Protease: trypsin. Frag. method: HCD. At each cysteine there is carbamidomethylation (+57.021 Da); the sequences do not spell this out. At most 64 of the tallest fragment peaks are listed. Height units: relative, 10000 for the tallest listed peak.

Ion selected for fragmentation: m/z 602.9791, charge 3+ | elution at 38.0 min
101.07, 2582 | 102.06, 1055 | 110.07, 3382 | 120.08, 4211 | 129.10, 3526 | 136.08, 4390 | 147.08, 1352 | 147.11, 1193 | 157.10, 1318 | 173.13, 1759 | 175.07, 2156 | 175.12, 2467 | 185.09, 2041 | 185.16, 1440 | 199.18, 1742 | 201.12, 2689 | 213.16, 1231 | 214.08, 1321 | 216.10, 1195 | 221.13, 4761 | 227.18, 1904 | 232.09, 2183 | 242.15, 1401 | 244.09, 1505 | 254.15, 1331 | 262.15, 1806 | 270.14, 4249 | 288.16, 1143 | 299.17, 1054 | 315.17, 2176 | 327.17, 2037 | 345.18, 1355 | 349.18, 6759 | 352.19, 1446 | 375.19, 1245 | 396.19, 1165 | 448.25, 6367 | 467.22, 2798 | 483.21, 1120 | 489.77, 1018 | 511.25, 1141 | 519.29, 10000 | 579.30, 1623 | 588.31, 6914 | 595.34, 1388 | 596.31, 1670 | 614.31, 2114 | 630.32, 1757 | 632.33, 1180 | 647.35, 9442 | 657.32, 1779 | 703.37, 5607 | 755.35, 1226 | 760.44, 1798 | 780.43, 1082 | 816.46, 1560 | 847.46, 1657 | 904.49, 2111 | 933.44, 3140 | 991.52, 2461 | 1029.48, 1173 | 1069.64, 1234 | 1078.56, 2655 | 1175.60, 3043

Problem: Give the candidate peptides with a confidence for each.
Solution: SSISGSLPSSGSLQAVSSR [0.99]

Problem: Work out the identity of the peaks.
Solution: 101.07 -> Q immonium, 147.08 -> a2, 157.10 -> int PS-28, 173.13 -> int SI-28, 175.07 -> b2, 175.12 -> y1, 185.09 -> int PS, 201.12 -> int SI, 214.08 -> int SGS-18, 232.09 -> int SGS, 242.15 -> int LQ, 262.15 -> y2, 270.14 -> b3-18, 288.16 -> b3, 299.17 -> int QAV, 315.17 -> y6-18^2+, 345.18 -> int SISG, 349.18 -> y3, 375.19 -> b4, 448.25 -> y4, 519.29 -> y5, 579.30 -> y12-18^2+, 588.31 -> y12^2+, 614.31 -> b7-18, 630.32 -> y6-17, 632.33 -> b7, 647.35 -> y6, 760.44 -> y7, 847.46 -> y8, 904.49 -> y9, 991.52 -> y10, 1029.48 -> b12-18, 1078.56 -> y11, 1175.60 -> y12

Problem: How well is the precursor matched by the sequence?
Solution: Calculation gives m/z 602.9779, hence an error of +2.0 ppm.

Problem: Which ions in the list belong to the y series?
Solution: y1, y2, y3, y4, y5, y6, y7, y8, y9, y10, y11 and y12.

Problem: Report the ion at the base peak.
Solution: The peak at m/z 519.29 belongs to y5, i.e. the last 5 residues (AVSSR), charge 1+.